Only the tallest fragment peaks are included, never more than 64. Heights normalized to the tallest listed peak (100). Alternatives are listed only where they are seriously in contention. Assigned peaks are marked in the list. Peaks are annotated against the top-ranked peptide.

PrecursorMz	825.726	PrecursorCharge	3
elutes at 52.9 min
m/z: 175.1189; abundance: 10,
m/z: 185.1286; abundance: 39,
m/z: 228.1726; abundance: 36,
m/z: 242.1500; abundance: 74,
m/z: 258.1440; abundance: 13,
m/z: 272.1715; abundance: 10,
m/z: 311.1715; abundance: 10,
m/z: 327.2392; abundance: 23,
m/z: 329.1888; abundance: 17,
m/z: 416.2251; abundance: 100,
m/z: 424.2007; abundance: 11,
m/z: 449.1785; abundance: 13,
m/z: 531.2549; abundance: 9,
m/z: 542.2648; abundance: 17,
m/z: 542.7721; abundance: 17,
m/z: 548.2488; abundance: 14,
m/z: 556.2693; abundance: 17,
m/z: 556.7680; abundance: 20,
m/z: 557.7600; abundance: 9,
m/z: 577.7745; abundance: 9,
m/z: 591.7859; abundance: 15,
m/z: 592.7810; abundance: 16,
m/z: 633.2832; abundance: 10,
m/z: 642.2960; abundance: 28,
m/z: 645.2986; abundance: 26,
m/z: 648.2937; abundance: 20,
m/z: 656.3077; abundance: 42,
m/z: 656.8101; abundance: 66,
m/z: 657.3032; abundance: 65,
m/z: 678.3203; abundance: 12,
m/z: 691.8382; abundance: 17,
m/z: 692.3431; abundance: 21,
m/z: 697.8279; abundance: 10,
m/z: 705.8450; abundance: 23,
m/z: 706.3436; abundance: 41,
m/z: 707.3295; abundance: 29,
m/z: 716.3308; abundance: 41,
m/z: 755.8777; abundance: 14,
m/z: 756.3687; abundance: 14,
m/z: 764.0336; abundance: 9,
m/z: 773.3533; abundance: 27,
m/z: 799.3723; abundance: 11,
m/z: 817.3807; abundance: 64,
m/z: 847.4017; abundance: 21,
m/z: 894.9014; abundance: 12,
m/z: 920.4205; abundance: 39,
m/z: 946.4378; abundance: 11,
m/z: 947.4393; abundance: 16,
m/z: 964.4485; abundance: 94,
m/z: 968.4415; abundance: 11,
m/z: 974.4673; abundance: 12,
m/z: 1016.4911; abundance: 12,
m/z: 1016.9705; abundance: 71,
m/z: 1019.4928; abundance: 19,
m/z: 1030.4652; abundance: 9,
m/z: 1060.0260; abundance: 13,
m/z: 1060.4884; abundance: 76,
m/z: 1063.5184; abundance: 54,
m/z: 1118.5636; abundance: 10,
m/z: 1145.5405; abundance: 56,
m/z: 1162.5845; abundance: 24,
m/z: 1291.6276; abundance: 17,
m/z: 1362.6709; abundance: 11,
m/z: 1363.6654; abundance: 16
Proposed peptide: no confident match
Measured neutral mass: 2474.156 Da

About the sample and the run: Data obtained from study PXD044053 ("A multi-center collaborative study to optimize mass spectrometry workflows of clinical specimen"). Biological source: Homo sapiens. Pooled plasma or CSF digested with lab-specific protocols (in-gel, in-solution, SP3, PreOmics kits; trypsin or LysC-trypsin), iRT peptides spiked; nano/micro-flow LC on Orbitrap (Exploris, Q Exactive HF/HF-X) or timsTOF, DDA and DIA, ten replicates per setup. The proteins were cleaved with trypsin. Fragmentation technique: HCD.